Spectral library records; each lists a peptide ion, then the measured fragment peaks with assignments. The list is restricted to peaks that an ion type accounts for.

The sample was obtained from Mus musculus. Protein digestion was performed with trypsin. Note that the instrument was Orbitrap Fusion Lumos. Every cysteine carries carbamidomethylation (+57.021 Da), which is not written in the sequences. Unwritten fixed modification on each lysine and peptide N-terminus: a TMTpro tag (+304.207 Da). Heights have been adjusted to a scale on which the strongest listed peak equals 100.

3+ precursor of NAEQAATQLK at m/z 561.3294
155.081, 14 [AT-H2O internal]
173.092, 5 [AT internal]
201.087, 4 [AE internal]
212.103, 6 [TQ-H2O internal]
230.113, 7 [TQ internal]
305.214, 16 [intact tag]
419.257, 34 [b1]
451.320, 90 [y1]
462.299, 5 [a2]
490.294, 57 [b2]
564.403, 44 [y2]
591.342, 9 [a3]
619.337, 100 [b3]
674.451, 7 [y3-H2O]
675.435, 10 [y3-NH3]
692.462, 10 [y3]
719.399, 7 [a4]
747.395, 61 [b4]
793.509, 12 [y4]
818.431, 35 [b5]
Match probability: 0.99

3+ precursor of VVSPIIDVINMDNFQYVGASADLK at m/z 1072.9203
120.080, 23 [imm(F)]
136.075, 21 [imm(Y)]
169.097, 5 [VS-H2O internal]
183.148, 9 [PI-CO internal]
187.107, 5 [VS internal]
201.123, 8 [ID-CO internal]
211.144, 10 [PI internal]
228.134, 8 [IN internal]
229.118, 7 [ID internal]
230.076, 6 [DN internal]
305.214, 18 [intact tag]
361.117, 13 [NMD internal]
376.287, 18 [a1]
404.282, 39 [b1]
439.255, 13 [PIID internal]
451.319, 51 [y1]
503.351, 38 [b2]
564.403, 32 [y2]
572.372, 23 [b3-H2O]
590.382, 54 [b3]
669.424, 15 [b4-H2O]
679.430, 15 [y3]
772.524, 10 [a5]
800.519, 65 [b5]
837.498, 18 [y5]
908.533, 10 [y6]
913.603, 20 [b6]
965.558, 29 [y7]
1028.628, 100 [b7]
1064.625, 6 [y8]
1127.696, 35 [b8]
1227.683, 12 [y9]
1240.779, 12 [b9]
Match probability: 0.99